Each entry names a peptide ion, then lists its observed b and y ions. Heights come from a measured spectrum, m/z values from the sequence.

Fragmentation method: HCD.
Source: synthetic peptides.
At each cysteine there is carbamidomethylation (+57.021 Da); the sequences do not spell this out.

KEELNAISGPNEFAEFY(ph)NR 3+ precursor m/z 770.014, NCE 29
picco 879.340: 100 (y6)
picco 679.260: 66 (y4)
picco 1026.408: 54 (y7)
picco 798.436: 51 (b7)
picco 808.303: 39 (y5)
picco 641.817: 38 (b12++)
picco 532.192: 28 (y3)
picco 685.352: 23 (b6)
picco 1282.627: 22 (b12)
picco 942.489: 21 (b9)
picco 683.777: 20 (y10++)
picco 885.468: 18 (b8)
picco 712.288: 13 (y11++)
picco 175.119: 9 (y1)
picco 755.804: 9 (y12++)
picco 1153.585: 7 (b11)
picco 1155.451: 7 (y8)
picco 1269.494: 7 (y9)
picco 258.145: 4 (b2)
picco 289.162: 4 (y2)
picco 340.134: 4 (y4++)
picco 440.173: 4 (y6++)
picco 500.271: 4 (b4)
picco 513.708: 4 (y7++)
picco 614.314: 3 (b5)
picco 715.352: 3 (b13++)
picco 1429.696: 3 (b13)
picco 404.655: 2 (y5++)
picco 1510.600: 2 (y12)

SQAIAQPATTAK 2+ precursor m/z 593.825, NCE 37
picco 216.098: 100 (b2)
picco 588.335: 83 (y6)
picco 287.135: 71 (b3)
picco 787.431: 32 (y8)
picco 971.552: 19 (y10)
picco 420.245: 13 (y4)
picco 900.515: 13 (y9)
picco 319.198: 10 (y3)
picco 716.394: 5 (y7)
picco 147.113: 4 (y1)
picco 218.150: 4 (y2)
picco 400.219: 3 (b4)
picco 491.282: 3 (y5)
picco 471.256: 2 (b5)

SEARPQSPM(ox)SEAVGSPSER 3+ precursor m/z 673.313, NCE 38
picco 632.300: 100 (y6)
picco 802.405: 50 (y8)
picco 731.368: 47 (y7)
picco 756.363: 47 (b7)
picco 217.082: 22 (b2)
picco 1018.480: 21 (y10)
picco 444.220: 20 (b4)
picco 488.246: 20 (y4)
picco 175.119: 19 (y1)
picco 669.331: 18 (b6)
picco 1000.452: 15 (b9)
picco 575.278: 11 (y5)
picco 500.729: 9 (b9++)
picco 288.119: 8 (b3)
picco 427.212: 8 (b8++)
picco 931.448: 8 (y9)
picco 544.245: 7 (b10++)
picco 1216.526: 6 (b11)
picco 378.685: 5 (b7++)
picco 1287.563: 5 (b12)
picco 244.627: 4 (y4++)
picco 608.767: 4 (b11++)
picco 853.416: 4 (b8)
picco 391.194: 2 (y3)
picco 644.285: 2 (b12++)
picco 1087.484: 2 (b10)

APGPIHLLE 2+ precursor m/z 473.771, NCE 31
picco 438.253: 100 (y8++)
picco 778.446: 64 (y7)
picco 148.060: 45 (y1)
picco 511.287: 43 (y4)
picco 261.145: 42 (y2)
picco 169.097: 35 (b2)
picco 573.314: 33 (b6)
picco 686.398: 28 (b7)
picco 721.424: 22 (y6)
picco 875.499: 21 (y8)
picco 343.703: 11 (b7++)
picco 287.161: 10 (b6++)
picco 226.119: 9 (b3)
picco 374.229: 8 (y3)
picco 799.482: 7 (b8)
picco 361.216: 6 (y6++)